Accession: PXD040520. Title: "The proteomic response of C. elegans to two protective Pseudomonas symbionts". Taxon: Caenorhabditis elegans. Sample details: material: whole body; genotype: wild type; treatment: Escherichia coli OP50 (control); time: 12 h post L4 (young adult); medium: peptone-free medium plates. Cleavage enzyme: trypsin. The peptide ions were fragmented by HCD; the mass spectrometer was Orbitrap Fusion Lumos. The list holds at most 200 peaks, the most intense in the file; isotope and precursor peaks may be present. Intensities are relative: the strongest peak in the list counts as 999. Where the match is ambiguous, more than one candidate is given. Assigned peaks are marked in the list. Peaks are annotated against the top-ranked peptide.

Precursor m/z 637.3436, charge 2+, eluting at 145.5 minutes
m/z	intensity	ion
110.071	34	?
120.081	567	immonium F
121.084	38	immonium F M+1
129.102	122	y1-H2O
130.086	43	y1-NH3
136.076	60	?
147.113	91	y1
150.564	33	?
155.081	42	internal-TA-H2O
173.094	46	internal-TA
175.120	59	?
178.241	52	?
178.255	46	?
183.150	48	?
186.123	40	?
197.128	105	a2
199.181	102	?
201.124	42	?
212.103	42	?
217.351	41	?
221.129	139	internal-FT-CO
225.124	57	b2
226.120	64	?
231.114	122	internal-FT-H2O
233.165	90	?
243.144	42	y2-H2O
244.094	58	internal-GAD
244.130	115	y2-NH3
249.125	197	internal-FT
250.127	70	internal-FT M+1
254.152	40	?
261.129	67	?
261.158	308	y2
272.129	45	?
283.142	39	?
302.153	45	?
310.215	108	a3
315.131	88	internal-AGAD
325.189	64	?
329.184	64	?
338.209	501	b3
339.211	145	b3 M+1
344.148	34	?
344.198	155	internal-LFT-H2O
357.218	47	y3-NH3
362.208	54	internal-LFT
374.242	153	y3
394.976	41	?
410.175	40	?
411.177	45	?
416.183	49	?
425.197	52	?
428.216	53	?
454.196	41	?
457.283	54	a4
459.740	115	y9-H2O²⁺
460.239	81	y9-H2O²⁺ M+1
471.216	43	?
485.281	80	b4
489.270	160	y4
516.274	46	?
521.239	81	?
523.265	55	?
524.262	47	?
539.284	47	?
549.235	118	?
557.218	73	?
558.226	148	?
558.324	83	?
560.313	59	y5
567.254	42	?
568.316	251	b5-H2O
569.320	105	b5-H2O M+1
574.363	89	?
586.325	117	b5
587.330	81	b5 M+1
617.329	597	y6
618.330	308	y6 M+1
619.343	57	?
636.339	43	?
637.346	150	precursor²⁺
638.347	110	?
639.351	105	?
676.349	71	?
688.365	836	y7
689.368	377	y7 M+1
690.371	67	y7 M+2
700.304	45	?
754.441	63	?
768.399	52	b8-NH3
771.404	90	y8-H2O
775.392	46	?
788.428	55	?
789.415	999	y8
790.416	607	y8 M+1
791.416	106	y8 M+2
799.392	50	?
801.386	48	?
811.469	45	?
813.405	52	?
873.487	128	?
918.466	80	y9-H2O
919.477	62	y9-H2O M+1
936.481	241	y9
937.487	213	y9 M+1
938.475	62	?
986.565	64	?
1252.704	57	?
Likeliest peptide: [Gln->pyro-Glu]-QLLFTAGADLNK
Probability correct: 99%
PTMs: cyclisation to pyroglutamate on the N-terminus
Molecular formula: C58H92N14O18
Intensity explained: 73%
Bonds covered: 10 of 11
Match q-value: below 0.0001
Order taken from the database: Q1-L2